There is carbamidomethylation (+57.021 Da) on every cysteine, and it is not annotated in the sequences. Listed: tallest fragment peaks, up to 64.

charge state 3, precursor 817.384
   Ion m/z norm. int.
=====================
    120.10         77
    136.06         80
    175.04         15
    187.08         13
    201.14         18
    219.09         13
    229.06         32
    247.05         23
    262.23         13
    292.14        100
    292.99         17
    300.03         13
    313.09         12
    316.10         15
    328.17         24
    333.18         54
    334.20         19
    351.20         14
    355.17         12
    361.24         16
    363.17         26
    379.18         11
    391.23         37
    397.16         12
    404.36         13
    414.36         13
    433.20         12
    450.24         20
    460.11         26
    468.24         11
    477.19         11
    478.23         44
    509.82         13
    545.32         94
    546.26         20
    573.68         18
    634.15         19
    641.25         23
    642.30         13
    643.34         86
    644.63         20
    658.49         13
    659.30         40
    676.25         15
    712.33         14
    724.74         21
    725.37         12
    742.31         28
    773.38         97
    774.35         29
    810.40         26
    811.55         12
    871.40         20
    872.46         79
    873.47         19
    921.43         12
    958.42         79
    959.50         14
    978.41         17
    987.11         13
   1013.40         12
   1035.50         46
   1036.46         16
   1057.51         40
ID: SGFVSPTSGPNANAQYVNNPDGTR
Match probability: 90%
Other contenders: nothing close
Modifications: none
Calculated monoisotopic mass: 2449.1258 Da
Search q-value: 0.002
Precursor neutral mass: 2449.130 Da
Peak identities:
- 292.14: b(3)
- 773.38: y(7)
- 545.32: y(5)
- 136.06: imm. Y
- 872.46: y(8)
- 120.10: imm. F
- 333.18: y(3)
- 1035.50: y(9)
- 478.23: b(5)
- 659.30: y(6)
- 391.23: b(4)
- 774.35: y(7) 13C
- 363.17: a(4)
- 546.26: y(5) 13C
- 644.63: b(14)^2+
- 873.47: y(8) 13C
- 1036.46: y(9) 13C
- 175.04: y(1)
- 676.25: b(7)
- 987.11: y(19)^2+

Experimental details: Species listed for the study: Rhizobium sp. Leaf68 and Sphingomonas sp. Leaf257. Proteins were digested with trypsin. Precursors were fragmented using HCD; instrument: Orbitrap Fusion. Low-resolution MS/MS; allow 0.5 m/z on fragment masses.